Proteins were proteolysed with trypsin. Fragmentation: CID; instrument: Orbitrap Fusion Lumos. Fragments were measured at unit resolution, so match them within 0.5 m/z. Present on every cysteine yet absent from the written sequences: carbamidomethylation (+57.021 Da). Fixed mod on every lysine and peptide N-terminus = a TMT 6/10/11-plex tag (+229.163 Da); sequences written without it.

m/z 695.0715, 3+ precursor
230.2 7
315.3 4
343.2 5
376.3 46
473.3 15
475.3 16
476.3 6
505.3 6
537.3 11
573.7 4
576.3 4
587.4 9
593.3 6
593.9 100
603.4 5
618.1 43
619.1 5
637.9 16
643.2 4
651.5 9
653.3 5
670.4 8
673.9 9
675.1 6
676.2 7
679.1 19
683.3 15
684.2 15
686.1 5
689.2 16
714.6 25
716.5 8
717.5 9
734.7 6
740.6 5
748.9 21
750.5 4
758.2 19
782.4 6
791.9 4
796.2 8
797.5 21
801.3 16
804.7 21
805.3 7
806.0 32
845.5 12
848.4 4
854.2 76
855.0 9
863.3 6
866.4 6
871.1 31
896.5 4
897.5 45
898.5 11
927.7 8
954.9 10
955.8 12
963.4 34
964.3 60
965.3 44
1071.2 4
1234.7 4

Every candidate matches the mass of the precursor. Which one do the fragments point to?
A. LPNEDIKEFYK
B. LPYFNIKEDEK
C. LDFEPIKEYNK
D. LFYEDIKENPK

D (LFYEDIKENPK). In terms of matched b and y ions, the counts are 7 for A, 9 for B, 10 for C and 17 for D.

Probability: 99%
Fragment assignments: 315.3 a1+, 343.2 b1+, 376.3 y1+, 473.3 y2+, 537.3 y5++, 587.4 y3+, 593.9 y6++, 651.5 y7++, 653.3 b3+, 684.2 b7++, 689.2 prec-H2O+++, 748.9 b8++, 782.4 b4+, 806.0 b9++, 845.5 b10-H2O++, 854.2 b10++, 871.1 y10++, 897.5 b5+, 898.5 b5+ isotope